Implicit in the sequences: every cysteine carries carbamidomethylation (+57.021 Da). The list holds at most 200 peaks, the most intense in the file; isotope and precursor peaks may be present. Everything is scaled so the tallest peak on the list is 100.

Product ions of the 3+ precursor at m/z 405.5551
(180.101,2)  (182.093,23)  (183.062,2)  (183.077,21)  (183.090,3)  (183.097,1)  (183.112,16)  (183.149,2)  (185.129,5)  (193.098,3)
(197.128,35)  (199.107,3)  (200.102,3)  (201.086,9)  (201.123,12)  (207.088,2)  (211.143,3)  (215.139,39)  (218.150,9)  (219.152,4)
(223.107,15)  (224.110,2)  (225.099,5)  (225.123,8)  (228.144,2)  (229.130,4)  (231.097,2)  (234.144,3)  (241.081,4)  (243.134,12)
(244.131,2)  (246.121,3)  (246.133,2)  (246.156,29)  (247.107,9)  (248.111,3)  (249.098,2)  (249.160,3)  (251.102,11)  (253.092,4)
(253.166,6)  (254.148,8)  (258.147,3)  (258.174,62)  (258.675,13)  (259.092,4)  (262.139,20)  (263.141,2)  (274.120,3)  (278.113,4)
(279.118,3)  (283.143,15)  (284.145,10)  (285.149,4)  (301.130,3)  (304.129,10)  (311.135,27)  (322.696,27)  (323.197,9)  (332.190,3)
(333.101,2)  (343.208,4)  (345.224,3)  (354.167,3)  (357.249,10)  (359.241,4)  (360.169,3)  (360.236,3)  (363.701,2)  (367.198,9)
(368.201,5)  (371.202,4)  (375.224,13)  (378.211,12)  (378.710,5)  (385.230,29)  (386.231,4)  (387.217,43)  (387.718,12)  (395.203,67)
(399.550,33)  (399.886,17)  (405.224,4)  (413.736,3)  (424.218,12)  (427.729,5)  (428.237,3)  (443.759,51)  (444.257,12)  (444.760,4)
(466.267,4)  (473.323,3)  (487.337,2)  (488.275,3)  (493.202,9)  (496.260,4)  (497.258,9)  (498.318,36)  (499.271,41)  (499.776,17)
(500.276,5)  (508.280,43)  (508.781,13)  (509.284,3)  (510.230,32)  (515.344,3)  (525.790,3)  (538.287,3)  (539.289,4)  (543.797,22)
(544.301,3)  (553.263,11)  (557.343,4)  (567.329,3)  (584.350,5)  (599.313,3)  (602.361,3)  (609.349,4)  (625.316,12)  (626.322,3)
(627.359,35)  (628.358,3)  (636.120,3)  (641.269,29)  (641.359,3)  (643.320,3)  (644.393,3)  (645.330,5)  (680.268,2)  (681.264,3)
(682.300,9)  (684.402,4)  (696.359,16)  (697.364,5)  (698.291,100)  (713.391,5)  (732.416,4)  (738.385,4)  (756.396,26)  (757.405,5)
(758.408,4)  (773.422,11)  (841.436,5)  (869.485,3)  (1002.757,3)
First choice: QAELEELRAR
Match confidence: 99%
Alternative assignments: -
Calculated mass: 1213.6415 Da; Mass error: +1.6 ppm; Explained intensity: 53%; Backbone bonds with an ion: 7 of 9; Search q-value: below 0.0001; Taxon: Leishmania mexicana; Measured neutral mass: 1213.643 Da; Residues the ladder does not order: L7-R8, A9-R10
Fragment ions:
| m/z | ion |
|---|---|
| 182.093 | b2-H2O |
| 183.077 | b2-NH3 |
| 200.102 | b2 |
| 201.086 | int AE |
| 215.139 | int EL-CO |
| 225.123 | int EL-H2O |
| 228.144 | y2-H2O |
| 229.130 | y2-NH3 |
| 231.097 | int EE-CO |
| 241.081 | int EE-H2O |
| 243.134 | int EL |
| 246.156 | y2 |
| 258.174 | y4++ |
| 258.675 | y4++ isotope |
| 259.092 | int EE |
| 311.135 | b3-H2O |
| 322.696 | y5++ |
| 323.197 | y5++ isotope |
| 378.211 | y6-H2O++ |
| 378.710 | y6-H2O++ isotope |
| 385.230 | y3-NH3 |
| 386.231 | y3-NH3 isotope |
| 387.217 | y6++ |
| 387.718 | y6++ isotope |
| 399.550 | precursor-H2O+++ |
| 399.886 | precursor-H2O+++ isotope |
| 424.218 | b4-H2O |
| 443.759 | y7++ |
| 444.257 | y7++ isotope |
| 444.760 | y7++ 2nd isotope |
| 498.318 | y4-NH3 |
| 499.271 | y8-H2O++ |
| 499.776 | y8-H2O++ isotope |
| 500.276 | y8-H2O++ 2nd isotope |
| 508.280 | y8++ |
| 508.781 | y8++ isotope |
| 509.284 | y8++ 2nd isotope |
| 515.344 | y4 |
| 543.797 | y9++ |
| 544.301 | y9++ isotope |
| 553.263 | b5-H2O |
| 627.359 | y5-NH3 |
| 628.358 | y5-NH3 isotope |
| 682.300 | b6-H2O |
| 756.396 | y6-NH3 |
| 757.405 | y6-NH3 isotope |
| 758.408 | y6-NH3 2nd isotope |
| 773.422 | y6 |
| 869.485 | y7-NH3 |

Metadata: Sample origin: Leishmania mexicana MHOM/GT/2001/U1103. Sample conditions: strain: MHOM/GT/2001/U1103 Cas9 T7; material: flagellar skeletons (axonemes) of promastigotes; genotype: parental (Cas9 T7); extract: detergent- and salt-insoluble flagellar skeleton fraction. The proteins had been digested by trypsin. Instrument used: Q Exactive. Fragmentation used: HCD.